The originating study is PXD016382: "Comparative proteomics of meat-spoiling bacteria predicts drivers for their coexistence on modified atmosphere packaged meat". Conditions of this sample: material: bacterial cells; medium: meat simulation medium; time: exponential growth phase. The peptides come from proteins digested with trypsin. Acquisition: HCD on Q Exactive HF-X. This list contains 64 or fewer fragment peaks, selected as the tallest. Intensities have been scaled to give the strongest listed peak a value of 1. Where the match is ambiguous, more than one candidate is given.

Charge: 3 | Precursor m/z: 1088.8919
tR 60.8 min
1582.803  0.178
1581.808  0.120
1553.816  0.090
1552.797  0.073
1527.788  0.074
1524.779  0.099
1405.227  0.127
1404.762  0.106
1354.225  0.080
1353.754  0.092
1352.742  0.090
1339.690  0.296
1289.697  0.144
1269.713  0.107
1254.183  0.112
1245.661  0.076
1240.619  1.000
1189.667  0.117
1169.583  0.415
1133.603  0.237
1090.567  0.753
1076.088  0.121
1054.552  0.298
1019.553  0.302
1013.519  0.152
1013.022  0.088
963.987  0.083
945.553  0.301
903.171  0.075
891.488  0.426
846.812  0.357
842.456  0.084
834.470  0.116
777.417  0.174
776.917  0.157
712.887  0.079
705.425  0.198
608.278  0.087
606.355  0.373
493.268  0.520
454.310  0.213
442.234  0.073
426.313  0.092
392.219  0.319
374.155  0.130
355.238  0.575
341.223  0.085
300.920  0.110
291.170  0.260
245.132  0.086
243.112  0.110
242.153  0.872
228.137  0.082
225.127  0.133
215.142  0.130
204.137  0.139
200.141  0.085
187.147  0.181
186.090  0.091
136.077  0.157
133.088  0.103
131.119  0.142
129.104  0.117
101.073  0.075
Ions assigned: 204.137 y2 | 291.170 y3 | 392.219 y4 | 493.268 y5 | 606.355 y6 | 705.425 y7 | 834.470 y8 | 891.488 y9 | 1054.552 y10 | 1169.583 y11 | 1240.619 y12 | 1339.690 y13 | 1524.779 y15 | 1581.808 y16 | 242.153 b2 | 355.238 b3 | 454.310 b4 | 945.553 b8 | 1189.667 b10 | 1352.742 b11 | 776.917 b13²⁺ | 1013.022 b18²⁺ | 129.104 y1-H2O | 225.127 b2-NH3 | 426.313 a4 | 186.090 internal-GQ | 187.147 internal-LT-CO | 200.141 internal-QV-CO | 215.142 internal-LT | 228.137 internal-QV | 243.112 internal-GGQ | 245.132 internal-PF | 341.223 internal-QLV | 374.155 internal-MGGQ | 442.234 internal-DKTP | 608.278 internal-PFYAE | 101.073 immonium Q | 136.077 immonium Y | 777.417 b13²⁺ 13C | 1013.519 b18²⁺ 13C | 1353.754 b11 13C | 1582.803 y16 13C
First choice: LQLVFDKTPFYAEMGGQVADYGEVLTTSGK [0.99]
Formula: C148H226N34O47S | Precursor error: +14.6 ppm | Backbone bonds with an ion: 21 of 29 | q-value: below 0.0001 | Neutral mass: 3263.654 Da